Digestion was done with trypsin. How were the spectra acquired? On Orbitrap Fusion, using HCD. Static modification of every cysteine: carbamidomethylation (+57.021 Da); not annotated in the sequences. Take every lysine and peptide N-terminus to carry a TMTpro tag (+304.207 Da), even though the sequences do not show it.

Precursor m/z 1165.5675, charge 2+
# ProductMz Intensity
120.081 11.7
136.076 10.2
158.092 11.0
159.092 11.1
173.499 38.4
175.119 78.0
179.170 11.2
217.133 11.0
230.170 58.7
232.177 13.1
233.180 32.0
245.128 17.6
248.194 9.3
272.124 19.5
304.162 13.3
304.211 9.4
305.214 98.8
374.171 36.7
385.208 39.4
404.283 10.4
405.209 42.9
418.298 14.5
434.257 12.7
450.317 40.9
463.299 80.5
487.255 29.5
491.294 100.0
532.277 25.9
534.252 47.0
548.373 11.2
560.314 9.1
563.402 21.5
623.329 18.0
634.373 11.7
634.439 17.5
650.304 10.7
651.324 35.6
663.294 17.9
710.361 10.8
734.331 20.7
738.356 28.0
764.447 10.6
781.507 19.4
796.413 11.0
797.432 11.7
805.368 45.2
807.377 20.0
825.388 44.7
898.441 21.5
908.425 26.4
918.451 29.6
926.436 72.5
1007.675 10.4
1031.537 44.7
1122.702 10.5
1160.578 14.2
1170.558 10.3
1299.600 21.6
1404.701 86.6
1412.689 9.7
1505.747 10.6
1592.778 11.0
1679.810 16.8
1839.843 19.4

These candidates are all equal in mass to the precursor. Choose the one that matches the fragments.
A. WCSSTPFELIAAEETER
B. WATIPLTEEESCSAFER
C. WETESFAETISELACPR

Choose A, WCSSTPFELIAAEETER.

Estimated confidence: high
Assignments:
491.29,b1
305.21,whole tag
1404.70,y12
463.30,a1
175.12,y1
926.44,b5
534.25,y4
805.37,y7
825.39,b4
1031.54,y9
405.21,y3
385.21,internal IAAE
374.17,internal PFE
651.32,b2
918.45,y8
487.26,internal PFEL
738.36,b3
908.43,b5-18
1299.60,b8
898.44,a5
734.33,y6
807.38,b4-18
272.12,internal AAE
1839.84,y16
623.33,a2
663.29,y5
245.13,internal PF
1679.81,y15
1160.58,y10
304.16,y2
120.08,F immonium
159.09,W immonium
217.13,internal PF-28
158.09,y1-17
1592.78,y14
710.36,a3
1505.75,y13
1170.56,b7
1412.69,b9